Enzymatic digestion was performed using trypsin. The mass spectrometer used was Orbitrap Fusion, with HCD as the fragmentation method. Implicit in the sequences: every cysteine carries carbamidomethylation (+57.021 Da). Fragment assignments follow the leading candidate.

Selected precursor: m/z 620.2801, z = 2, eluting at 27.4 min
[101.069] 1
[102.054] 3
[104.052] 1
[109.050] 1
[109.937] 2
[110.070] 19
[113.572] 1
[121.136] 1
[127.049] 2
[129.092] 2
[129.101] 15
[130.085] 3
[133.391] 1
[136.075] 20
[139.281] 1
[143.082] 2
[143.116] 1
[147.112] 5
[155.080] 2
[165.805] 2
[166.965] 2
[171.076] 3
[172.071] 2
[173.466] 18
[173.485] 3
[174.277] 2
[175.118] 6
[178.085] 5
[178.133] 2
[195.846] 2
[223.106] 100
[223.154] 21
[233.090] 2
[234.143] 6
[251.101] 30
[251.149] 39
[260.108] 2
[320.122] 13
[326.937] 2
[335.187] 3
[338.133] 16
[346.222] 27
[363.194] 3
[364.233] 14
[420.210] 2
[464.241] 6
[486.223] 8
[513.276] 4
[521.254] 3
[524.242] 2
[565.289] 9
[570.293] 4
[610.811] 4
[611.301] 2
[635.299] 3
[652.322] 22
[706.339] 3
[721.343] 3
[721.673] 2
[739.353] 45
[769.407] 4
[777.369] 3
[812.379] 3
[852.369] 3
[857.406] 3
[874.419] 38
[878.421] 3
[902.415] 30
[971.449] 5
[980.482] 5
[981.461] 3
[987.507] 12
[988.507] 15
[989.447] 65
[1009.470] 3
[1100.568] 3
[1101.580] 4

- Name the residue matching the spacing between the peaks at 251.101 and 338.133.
  The peaks are 87.032 apart, matching serine (S) with residue mass 87.032.

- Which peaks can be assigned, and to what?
  y1 +R	175.118
y3 +ST	363.194
y4 +T	464.241
y5 +T	565.289
y6 +S	652.322
y7 +S	739.353
y8 +Y	902.415
y9 +S	989.447
b2 +SY	251.101
b3 +S	338.133
y6-NH3	635.299
y7-H2O	721.343
y9-H2O(2+)	486.223
b2-H2O	233.090
b3-H2O	320.122
a2	223.106
Y immonium	136.075

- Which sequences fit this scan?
  SYSYSSTTSTR 99%
Probable co-eluting peptide: HLIPAANTGESK [z=2] - y1 147.112, y2 234.143, b2 251.149, b3 364.233, y5 521.254, y8 777.369, y9 874.419, y10 987.507